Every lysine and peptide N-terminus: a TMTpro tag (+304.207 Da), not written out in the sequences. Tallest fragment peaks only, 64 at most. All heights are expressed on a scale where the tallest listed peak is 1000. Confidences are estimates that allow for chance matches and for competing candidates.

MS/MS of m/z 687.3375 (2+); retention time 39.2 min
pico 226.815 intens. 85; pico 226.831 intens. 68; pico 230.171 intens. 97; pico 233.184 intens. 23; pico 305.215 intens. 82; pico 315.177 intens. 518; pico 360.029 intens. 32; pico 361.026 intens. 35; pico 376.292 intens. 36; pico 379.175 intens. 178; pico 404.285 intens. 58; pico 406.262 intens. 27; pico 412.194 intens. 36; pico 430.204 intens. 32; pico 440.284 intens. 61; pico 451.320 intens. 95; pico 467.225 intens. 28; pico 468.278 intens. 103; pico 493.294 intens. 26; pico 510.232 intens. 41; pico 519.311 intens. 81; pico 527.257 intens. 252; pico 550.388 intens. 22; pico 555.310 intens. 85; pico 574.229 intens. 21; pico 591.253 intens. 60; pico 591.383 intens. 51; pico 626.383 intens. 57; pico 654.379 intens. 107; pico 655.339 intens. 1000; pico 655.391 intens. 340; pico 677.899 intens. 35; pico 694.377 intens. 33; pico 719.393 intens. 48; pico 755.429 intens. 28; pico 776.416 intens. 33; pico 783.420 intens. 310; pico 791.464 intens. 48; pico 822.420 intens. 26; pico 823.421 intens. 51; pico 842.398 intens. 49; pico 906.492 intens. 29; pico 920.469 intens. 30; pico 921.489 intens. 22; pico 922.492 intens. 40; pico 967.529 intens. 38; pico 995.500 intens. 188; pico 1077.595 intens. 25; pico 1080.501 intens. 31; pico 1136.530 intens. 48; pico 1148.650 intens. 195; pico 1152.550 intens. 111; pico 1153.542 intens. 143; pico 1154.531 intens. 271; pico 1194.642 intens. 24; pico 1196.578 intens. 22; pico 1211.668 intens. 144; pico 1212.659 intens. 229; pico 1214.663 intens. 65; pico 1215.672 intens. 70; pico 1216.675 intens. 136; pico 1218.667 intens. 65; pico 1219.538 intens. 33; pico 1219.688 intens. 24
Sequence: YSVEPN(+0.98)GM(+15.99)R
ID confidence: high, 99%
Modifications: deamidation on N6 and oxidation on M8 | Explained intensity: 49% | Bonds covered: 5 of 8 | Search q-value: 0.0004 | Measured neutral mass: 1372.660 Da
Explained peaks:
mz,ion
655.339,precursor-CH4SO(2+)
315.177,y3-CH4SO
783.420,b4
527.257,y5-CH4SO
995.500,b6
379.175,y3
654.379,b3
468.278,b1
555.310,b2
305.215,tag ion
440.284,a1
591.253,y5
626.383,a3
842.398,y8-CH4SO
430.204,y4-CH4SO
755.429,a4
574.229,y5-NH3

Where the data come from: Proteolytic enzyme: trypsin. Source instrument: Orbitrap Fusion Lumos.